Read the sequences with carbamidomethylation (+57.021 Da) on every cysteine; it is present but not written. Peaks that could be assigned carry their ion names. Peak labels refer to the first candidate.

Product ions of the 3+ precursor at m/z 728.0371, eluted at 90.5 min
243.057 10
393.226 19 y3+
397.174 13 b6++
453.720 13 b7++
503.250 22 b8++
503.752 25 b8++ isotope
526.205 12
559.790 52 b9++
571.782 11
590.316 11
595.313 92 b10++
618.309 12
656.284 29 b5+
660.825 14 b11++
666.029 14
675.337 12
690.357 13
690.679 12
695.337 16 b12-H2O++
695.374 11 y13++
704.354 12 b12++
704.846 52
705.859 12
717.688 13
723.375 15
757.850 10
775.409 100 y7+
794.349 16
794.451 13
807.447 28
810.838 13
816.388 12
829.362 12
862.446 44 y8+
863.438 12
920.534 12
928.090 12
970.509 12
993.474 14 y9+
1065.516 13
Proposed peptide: CRDQ(-nh3)LHIVLAMSPIGDAFR (0.70)
Measured neutral mass: 2181.089 Da

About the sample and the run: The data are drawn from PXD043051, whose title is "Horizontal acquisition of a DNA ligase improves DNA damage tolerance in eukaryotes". organism=Adineta vaga. Recorded for this sample: material: whole animal soluble protein extract. Digestion: trypsin. Acquisition instrument: timsTOF Pro.